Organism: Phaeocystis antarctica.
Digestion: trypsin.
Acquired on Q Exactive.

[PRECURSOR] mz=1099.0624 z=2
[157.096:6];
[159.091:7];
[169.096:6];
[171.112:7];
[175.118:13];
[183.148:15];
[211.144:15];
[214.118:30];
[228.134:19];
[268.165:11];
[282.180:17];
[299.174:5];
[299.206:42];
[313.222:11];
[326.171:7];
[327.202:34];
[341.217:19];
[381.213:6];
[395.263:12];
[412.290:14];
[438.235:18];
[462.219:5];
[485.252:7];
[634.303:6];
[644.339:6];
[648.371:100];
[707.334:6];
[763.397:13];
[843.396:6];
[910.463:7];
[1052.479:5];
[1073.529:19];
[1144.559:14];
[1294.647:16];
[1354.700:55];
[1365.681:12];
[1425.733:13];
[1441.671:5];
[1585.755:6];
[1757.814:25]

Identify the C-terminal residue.
Lysine [K].

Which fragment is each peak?
y3+ at 381.213 | y4+ at 438.235 | y6+ at 648.371 | y7+ at 763.397 | y8+ at 910.463 | y9+ at 1073.529 | y10+ at 1144.559 | y12+ at 1354.700 | y13+ at 1425.733 | y14+ at 1585.755 | y16+ at 1757.814 | b2+ at 157.096 | b3+ at 214.118 | b4+ at 327.202 | b9+ at 843.396 | a4+ at 299.206 | internal-AP at 169.096 | internal-GL at 171.112 | internal-PL-CO at 183.148 | internal-PL at 211.144 | internal-GGL at 228.134 | internal-PLG at 268.165 | internal-APL at 282.180 | internal-DPL at 326.171 | internal-GGLI at 341.217 | internal-PLAYFD at 707.334

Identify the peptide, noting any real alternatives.
VGGLIGDC[Carbamidomethyl]APLAYFDPLGFSK (90%)